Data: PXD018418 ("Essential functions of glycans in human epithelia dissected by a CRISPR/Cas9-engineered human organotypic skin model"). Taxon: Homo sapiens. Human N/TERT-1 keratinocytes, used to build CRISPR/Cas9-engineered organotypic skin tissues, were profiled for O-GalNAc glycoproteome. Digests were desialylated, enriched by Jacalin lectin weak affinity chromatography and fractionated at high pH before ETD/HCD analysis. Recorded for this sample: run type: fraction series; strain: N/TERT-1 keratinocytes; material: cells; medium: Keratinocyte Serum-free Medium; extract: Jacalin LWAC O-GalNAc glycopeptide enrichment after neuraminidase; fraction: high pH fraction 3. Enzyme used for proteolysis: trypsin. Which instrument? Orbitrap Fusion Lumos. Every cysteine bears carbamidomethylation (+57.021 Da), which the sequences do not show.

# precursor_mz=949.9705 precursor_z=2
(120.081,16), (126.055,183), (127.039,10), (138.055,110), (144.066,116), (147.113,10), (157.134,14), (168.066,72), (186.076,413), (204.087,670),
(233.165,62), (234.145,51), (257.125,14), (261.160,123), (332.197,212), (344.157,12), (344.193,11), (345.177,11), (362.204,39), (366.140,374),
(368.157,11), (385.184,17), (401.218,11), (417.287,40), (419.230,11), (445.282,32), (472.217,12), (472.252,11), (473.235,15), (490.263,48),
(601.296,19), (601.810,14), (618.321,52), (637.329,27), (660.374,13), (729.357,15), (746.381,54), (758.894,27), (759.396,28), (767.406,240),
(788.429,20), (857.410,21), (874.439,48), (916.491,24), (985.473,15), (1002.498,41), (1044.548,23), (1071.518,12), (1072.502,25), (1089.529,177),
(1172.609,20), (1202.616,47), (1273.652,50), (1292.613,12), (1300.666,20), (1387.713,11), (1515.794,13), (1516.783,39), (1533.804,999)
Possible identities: {"IFAISQQQQQQSK, carrying O-linked sugar of composition HexNAc1Hex1 (+365.132 Da) at an undetermined site": "highly likely, 90%"}
Peaks accounted for: 147.11 (y1) | 234.15 (y2) | 362.20 (y3) | 490.26 (y4) | 618.32 (y5) | 746.38 (y6) | 874.44 (y7) | 1002.50 (y8) | 1089.53 (y9) | 1202.62 (y10) | 601.81 (y10 2+) | 1273.65 (y11) | 637.33 (y11 2+) | 261.16 (b2) | 332.20 (b3) | 445.28 (b4) | 660.37 (b6) | 788.43 (b7) | 916.49 (b8) | 1044.55 (b9) | 1172.61 (b10) | 1300.67 (b11) | 344.19 (y3-H2O) | 345.18 (y3-NH3) | 472.25 (y4-H2O) | 473.24 (y4-NH3) | 601.30 (y5-NH3) | 729.36 (y6-NH3) | 857.41 (y7-NH3) | 985.47 (y8-NH3) | 1071.52 (y9-H2O) | 1072.50 (y9-NH3) | 233.17 (a2) | 417.29 (a4) | 138.06 (oxonium HexNAc fragment) | 144.07 (oxonium HexNAc fragment) | 168.07 (oxonium HexNAc-2H2O) | 186.08 (oxonium HexNAc-H2O) | 204.09 (oxonium HexNAc) | 366.14 (oxonium HexHexNAc) | 767.41 (Y0 2+) | 1533.80 (Y0) | 257.13 (int(QQ)) | 344.16 (int(SQQ)) | 385.18 (int(QQQ)) | 419.23 (int(FAIS)) | 472.22 (int(SQQQ)) | 120.08 (imm. F)